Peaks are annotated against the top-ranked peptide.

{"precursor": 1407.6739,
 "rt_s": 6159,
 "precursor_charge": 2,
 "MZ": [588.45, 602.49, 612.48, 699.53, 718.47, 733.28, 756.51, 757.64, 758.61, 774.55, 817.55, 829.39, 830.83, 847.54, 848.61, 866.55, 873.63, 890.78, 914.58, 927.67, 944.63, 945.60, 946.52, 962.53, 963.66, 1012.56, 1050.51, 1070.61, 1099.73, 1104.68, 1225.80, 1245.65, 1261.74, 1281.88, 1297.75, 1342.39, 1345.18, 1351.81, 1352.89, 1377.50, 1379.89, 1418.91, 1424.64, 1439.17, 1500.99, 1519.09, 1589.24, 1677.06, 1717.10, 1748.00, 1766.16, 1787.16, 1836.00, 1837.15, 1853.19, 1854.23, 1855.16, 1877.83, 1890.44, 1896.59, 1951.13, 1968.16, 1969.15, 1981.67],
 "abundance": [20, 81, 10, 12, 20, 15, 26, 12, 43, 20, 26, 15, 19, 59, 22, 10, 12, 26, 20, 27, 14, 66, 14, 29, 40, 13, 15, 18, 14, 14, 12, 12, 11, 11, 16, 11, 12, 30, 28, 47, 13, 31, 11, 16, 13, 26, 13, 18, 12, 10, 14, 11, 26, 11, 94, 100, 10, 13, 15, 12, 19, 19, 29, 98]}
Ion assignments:
602.49,y5
699.53,y6-H2O
756.51,y7-H2O
757.64,y7-H2O M+1
774.55,y7
847.54,b7
848.61,b7 M+1
944.63,b8-H2O
945.60,b8-NH3
946.52,b8-NH3 M+1
962.53,b8
1050.51,y9
1104.68,y10-NH3
1297.75,b11
1418.91,y13
1748.00,b16-NH3
1836.00,y17-NH3
1837.15,y17-NH3 M+1
1853.19,y17
1854.23,y17 M+1
1968.16,y18
Suggested sequence: QVRFNSDDATYVPISAFEGDNIAER
Probability correct: 90%
Error: +2.7 ppm | Explained intensity: 44% | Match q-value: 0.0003

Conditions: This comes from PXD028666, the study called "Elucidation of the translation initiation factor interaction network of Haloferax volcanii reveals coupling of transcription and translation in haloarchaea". The analysed material came from Haloferax volcanii. Sample conditions: material: cytoplasmic extract, nickel affinity eluate; extract: His6-tag co-affinity isolation, tryptic digest. The digesting enzyme was trypsin. Tandem mass spectra were obtained on LTQ Orbitrap Velos by means of CID fragmentation. Fragment tolerance: 0.5 m/z.